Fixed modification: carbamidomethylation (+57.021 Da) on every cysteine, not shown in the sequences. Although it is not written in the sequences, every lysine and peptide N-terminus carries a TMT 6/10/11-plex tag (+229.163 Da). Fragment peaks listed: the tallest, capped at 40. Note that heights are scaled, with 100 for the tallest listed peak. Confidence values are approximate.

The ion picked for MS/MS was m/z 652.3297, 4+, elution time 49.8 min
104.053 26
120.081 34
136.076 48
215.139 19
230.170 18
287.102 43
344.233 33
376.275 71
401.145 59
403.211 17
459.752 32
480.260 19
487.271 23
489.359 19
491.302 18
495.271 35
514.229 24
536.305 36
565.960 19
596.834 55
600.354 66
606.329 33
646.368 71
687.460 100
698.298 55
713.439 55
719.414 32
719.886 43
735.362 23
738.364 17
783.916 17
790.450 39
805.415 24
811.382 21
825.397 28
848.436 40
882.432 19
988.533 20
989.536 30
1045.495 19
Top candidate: ADAIIMGSPTYFADVSSDCK
Assignment confidence: 90%
Could also be: none close
Mods: only the fixed ones; Error: +3.3 ppm; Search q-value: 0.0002; Source protein: Flavodoxin family protein (DQK91_06290, A0A6P1ZI48); Position in protein: 78-97; Stretches of unproven order: A1-A3, M6-S8, P9-V15, S17-D18
Labelled peaks:
104.053 26 M immonium
120.081 34 F immonium
136.076 48 Y immonium
215.139 19 ?
230.170 18 intact tag
287.102 43 ?
344.233 33 ?
376.275 71 y(1)
401.145 59 ?
403.211 17 ?
459.752 32 ?
480.260 19 ?
487.271 23 b(3)
489.359 19 ?
491.302 18 ?
495.271 35 ?
514.229 24 ?
536.305 36 y(2)
565.960 19 ?
596.834 55 ?
600.354 66 b(4)
606.329 33 ?
646.368 71 ?
687.460 100 ?
698.298 55 ?
713.439 55 b(5)
719.414 32 ?
719.886 43 ?
735.362 23 ?
738.364 17 y(4)
783.916 17 ?
790.450 39 ?
805.415 24 ?
811.382 21 ?
825.397 28 y(5)
848.436 40 ?
882.432 19 ?
988.533 20 b(8)
989.536 30 ?
1045.495 19 ?

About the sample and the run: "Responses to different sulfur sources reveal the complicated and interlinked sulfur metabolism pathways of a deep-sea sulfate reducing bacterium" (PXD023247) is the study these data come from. Organism of origin: Oceanidesulfovibrio marinus. Proteolytic enzyme: trypsin. Spectra from Q Exactive Plus, fragmentation method HCD.